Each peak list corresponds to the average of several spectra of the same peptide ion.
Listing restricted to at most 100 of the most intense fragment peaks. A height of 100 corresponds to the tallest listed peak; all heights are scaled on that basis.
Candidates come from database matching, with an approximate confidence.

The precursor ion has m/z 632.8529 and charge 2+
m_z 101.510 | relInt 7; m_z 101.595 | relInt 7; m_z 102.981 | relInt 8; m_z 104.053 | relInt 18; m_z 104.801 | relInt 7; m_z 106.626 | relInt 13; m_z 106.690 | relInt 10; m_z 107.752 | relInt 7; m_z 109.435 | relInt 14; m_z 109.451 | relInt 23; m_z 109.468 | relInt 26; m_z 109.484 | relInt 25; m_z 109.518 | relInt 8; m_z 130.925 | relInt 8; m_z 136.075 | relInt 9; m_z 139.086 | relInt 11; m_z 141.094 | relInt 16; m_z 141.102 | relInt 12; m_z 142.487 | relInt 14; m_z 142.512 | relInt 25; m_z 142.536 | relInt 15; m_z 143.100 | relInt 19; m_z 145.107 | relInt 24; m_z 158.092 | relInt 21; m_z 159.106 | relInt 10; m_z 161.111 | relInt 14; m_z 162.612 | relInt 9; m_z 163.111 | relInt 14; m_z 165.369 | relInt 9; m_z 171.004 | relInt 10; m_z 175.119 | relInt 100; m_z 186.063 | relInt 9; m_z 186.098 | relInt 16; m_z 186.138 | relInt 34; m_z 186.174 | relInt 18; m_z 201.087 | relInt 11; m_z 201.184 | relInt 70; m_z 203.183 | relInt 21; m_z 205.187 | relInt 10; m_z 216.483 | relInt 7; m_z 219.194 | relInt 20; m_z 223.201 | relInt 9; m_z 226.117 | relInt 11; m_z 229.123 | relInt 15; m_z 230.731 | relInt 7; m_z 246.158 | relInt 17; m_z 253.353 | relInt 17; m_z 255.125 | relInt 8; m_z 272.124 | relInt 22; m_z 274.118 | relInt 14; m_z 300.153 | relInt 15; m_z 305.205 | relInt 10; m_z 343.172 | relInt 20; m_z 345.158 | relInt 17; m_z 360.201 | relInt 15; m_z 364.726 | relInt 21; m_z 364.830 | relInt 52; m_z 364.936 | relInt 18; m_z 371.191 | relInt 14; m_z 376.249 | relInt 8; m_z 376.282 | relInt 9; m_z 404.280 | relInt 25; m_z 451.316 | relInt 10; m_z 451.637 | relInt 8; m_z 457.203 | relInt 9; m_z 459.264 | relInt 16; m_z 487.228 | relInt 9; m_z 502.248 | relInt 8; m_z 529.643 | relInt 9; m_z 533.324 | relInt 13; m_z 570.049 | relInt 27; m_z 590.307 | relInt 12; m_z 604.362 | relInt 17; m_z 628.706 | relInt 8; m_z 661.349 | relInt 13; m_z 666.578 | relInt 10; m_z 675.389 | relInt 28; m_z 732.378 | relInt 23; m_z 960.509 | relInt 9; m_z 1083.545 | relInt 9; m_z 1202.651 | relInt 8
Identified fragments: 175.12 = y1 +R | 246.16 = y2 +A | 360.20 = y3 +N | 459.26 = y4 +V | 590.31 = y5 +M | 661.35 = y6 +A | 732.38 = y7 +A | 404.28 = b1 +[iTRAQ8plex]-V | 533.32 = b2 +E | 604.36 = b3 +A | 675.39 = b4 +A | 158.09 = y1-NH3 | 229.12 = y2-NH3 | 343.17 = y3-NH3 | 376.28 = a1 | 272.12 = int(EAA) | 274.12 = int(AAM) | 345.16 = int(MVN) | 104.05 = M immonium
First choice: [iTRAQ8plex]-VEAAMVNAR, probability 0.99
Explained intensity: 31% | Cleavages seen: 8 of 8 | Protein match: NADH dehydrogenase [ubiquinone] iron-sulfur protein 1, mitochondrial (EMB1467, Q9FGI6) | Protein positions: 449-457 | Protein's organism: Arabidopsis thaliana | Order not shown by the fragments: none

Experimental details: Sample species: Arabidopsis thaliana. Ion dissociation was performed by HCD.